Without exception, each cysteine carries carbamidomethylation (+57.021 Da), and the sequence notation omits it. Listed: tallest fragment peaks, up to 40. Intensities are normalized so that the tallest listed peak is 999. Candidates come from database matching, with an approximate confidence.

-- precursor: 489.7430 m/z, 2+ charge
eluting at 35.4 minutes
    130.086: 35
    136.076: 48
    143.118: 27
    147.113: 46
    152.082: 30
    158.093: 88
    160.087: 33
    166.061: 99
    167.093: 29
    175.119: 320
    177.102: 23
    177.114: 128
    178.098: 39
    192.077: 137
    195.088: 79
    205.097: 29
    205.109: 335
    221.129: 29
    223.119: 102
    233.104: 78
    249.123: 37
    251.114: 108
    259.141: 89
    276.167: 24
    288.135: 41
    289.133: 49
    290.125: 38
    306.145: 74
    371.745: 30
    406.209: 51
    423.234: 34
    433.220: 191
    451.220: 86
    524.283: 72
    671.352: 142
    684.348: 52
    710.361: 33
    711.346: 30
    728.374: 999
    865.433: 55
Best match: [+42.0106]-AHGFTFTR
Assignment confidence: secure, 99%
Modified residues: acetylation on the N-terminus | Monoisotopic mass: 977.4719 Da | Explained intensity: 70% | Backbone bonds with an ion: 7 of 7 | Protein: Pyruvate dehydrogenase E1 component subunit alpha, somatic form, mitochondrial (PDHA1, P08559) | Protein's organism: Homo sapiens | Precursor neutral mass: 977.471 Da | Order not shown by the fragments: none
Labelled peaks:
y1: 175.119
y2: 276.167
y3: 423.234
y4: 524.283
y5: 671.352
y6: 728.374
y7: 865.433
y7++: 433.220
b2: 251.114
y1-NH3: 158.093
y2-NH3: 259.141
y3-NH3: 406.209
y6-H2O: 710.361
y6-NH3: 711.346
b2-H2O: 233.104
b3-H2O: 290.125
a2: 223.119
internal HG-CO: 167.093
internal GF-CO: 177.102
internal HG: 195.088
internal GF: 205.097
internal FT-CO: 221.129
internal FT: 249.123
internal GFT-H2O: 288.135
internal GFT: 306.145

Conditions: The sample was taken from Homo sapiens. Sample conditions: clinical group: histologically normal; time: fetal; material: heart; extract: SDS-PAGE gel protein fractionation; method: gel fractionation, LTQ Orbitrap Velos; fraction: 17. The digesting enzyme was trypsin. Peptides were fragmented with HCD.